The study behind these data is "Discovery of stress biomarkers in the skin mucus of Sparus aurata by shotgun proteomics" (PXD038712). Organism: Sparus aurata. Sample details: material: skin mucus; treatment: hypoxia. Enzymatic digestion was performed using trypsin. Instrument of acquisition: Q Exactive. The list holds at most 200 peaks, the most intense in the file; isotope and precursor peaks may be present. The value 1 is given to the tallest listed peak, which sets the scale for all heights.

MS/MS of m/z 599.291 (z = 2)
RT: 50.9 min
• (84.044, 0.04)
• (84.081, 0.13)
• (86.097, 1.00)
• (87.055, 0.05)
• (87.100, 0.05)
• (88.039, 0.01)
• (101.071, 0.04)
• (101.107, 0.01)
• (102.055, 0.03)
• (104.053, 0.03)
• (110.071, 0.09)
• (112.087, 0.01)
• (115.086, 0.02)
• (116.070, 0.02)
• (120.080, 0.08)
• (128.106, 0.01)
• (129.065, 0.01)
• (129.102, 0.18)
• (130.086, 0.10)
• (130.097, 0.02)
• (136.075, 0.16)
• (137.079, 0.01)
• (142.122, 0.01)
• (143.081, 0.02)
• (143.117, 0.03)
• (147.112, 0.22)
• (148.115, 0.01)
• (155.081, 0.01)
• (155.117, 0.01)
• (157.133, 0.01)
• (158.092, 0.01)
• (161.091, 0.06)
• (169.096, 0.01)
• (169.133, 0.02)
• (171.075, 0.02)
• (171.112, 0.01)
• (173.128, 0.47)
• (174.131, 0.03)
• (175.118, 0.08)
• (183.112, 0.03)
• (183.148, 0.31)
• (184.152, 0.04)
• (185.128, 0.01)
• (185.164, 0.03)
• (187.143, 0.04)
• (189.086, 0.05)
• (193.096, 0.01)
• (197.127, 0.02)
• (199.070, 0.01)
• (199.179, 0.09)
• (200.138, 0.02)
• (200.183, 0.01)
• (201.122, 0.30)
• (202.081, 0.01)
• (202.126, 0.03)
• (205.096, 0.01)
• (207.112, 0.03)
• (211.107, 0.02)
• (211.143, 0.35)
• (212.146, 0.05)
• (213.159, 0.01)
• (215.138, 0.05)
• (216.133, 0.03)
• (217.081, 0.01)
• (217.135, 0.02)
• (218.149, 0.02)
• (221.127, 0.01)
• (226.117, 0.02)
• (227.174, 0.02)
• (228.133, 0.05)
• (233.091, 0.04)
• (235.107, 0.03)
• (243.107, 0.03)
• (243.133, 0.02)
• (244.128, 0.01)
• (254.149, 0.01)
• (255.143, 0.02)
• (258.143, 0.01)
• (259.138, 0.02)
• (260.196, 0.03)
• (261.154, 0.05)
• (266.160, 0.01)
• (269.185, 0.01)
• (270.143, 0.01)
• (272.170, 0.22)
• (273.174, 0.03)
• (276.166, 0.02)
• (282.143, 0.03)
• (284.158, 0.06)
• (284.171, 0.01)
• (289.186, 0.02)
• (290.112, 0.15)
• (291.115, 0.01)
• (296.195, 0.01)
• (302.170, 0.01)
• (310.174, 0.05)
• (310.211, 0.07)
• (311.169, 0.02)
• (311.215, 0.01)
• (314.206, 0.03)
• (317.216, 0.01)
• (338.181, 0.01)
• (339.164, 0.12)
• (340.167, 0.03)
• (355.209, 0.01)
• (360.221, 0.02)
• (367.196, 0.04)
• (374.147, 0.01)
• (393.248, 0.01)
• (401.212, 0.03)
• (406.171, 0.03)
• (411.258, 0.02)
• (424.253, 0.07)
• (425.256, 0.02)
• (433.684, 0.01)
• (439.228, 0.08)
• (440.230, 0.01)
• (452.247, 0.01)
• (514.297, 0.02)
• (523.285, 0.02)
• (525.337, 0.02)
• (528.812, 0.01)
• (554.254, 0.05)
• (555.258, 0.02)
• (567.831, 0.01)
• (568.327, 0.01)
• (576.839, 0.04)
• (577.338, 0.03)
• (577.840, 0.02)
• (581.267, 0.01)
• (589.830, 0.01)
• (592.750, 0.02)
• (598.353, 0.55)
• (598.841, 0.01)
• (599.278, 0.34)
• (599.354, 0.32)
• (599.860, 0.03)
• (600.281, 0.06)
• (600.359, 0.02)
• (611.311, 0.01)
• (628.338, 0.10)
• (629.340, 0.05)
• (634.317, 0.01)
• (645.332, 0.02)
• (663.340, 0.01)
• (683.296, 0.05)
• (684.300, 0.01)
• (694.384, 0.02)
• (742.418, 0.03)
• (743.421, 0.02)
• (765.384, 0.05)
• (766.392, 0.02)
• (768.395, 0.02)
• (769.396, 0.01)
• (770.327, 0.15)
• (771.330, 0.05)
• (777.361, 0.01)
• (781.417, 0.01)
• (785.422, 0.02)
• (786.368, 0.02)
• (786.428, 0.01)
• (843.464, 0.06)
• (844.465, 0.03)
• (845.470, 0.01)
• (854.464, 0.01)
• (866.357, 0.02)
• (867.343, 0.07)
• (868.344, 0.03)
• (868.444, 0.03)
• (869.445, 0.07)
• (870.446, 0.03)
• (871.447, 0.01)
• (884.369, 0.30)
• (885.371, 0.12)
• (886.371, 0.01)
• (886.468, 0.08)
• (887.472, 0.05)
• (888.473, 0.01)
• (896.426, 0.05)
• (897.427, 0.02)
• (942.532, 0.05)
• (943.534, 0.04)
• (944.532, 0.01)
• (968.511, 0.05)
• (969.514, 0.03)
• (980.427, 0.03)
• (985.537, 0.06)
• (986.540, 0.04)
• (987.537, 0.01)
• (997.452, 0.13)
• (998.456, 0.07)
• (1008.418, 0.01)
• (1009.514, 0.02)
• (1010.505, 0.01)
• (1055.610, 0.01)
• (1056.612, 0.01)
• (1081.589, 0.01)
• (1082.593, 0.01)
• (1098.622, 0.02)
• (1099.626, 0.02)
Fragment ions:
86.097 → imm L/I
173.128 → a2
884.369 → y7
201.122 → b2
136.075 → imm Y
770.327 → y6
997.452 → y8
885.371 → y7 isotope
199.179 → int LI-CO
175.118 → y1
439.228 → y3
867.343 → y7-NH3
998.456 → y8 isotope
228.133 → int IN
554.254 → y4
683.296 → y5
771.330 → y6 isotope
87.100 → imm L/I isotope
189.086 → int SE-CO
87.055 → imm N
84.044 → imm E-H2O
868.344 → y7-NH3 isotope
174.131 → a2 isotope
102.055 → imm E
980.427 → y8-NH3
183.112 → b2-H2O
314.206 → b3
202.126 → b2 isotope
259.138 → y2-NH3
200.138 → int IN-CO
227.174 → int LI
866.357 → y7-H2O
276.166 → y2
555.258 → y4 isotope
112.087 → imm R-NH3
202.081 → int NS
886.371 → y7 2nd isotope
684.300 → y5 isotope
217.081 → int SE
158.092 → y1-NH3
440.230 → y3 isotope
200.183 → int LI-CO isotope
296.195 → b3-H2O
199.070 → int SE-H2O
88.039 → imm D
137.079 → imm Y isotope
433.684 → y7-H2O++
Peptide call: SLINSEDYTR - confident, 99%
Chemical formula: C50H80N14O20
Theoretical neutral mass: 1196.5673 Da
Bond coverage: 8 of 9
Protein: NACHT, LRR and PYD domains-containing protein 5-like (LOC115590254, A0A671TP04)
Location: 289-298
Protein's organism: Sparus aurata
Precursor neutral mass: 1196.567 Da
Residues the ladder does not order: S1-L2